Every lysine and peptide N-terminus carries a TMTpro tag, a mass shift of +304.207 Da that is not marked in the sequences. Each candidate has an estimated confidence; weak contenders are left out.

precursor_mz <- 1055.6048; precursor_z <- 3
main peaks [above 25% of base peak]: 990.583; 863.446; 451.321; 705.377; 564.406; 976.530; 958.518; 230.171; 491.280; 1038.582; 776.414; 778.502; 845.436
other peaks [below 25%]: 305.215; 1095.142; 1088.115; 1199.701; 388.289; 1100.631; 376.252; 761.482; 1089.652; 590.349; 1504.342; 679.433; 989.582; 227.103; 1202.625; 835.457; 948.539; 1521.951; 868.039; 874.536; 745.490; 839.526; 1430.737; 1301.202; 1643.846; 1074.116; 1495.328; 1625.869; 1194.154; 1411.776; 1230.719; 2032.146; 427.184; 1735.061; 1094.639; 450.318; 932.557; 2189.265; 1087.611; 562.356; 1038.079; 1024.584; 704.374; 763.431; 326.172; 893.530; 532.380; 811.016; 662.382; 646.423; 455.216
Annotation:
- internal PE, 227.103
- whole tag, 305.215
- internal PEV, 326.172
- b1, 376.252
- internal PDVD, 427.184
- y1, 451.321
- internal PEVE, 455.216
- b2, 491.280
- internal VK, 532.380
- a3, 562.356
- y2, 564.406
- b3, 590.349
- internal GGVK, 646.423
- y3, 679.433
- b4, 705.377
- y8++, 761.482
- b5, 776.414
- y4, 778.502
- y9++, 811.016
- a6, 835.457
- y10++, 839.526
- b6-H2O, 845.436
- b6, 863.446
- y11++, 868.039
- y5, 893.530
- y12++, 932.557
- a7, 948.539
- b7-H2O, 958.518
- b7, 976.530
- y6, 990.583
- b15++, 1038.582
- b16++, 1088.115
- y7, 1089.652
- y15++, 1095.142
- b18++, 1194.154
- b9, 1202.625
- y18++, 1230.719
- b20++, 1301.202
- b11, 1430.737
- y8, 1521.951
- b14, 1643.846
- y11, 1735.061
- y15, 2189.265
Possible sequences:
- ADVDASLPEVEGGVKVPDVDIK | high
Mods: only the fixed ones; Theoretical neutral mass: 3163.7798 Da; Precursor error: +4.0 ppm; Explained intensity: 81%; Bond coverage: 20 of 21; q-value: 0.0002; From protein: AHNAK nucleoprotein (Ahnak, E9Q616); Position in protein: 1462-1483; Measured neutral mass: 3163.793 Da

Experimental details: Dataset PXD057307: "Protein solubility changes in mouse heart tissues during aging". Sample from Mus musculus. The sample: material: heart tissue; fraction: 31. The peptides result from digestion with trypsin. The instrument was Q Exactive HF, and the fragmentation method was HCD.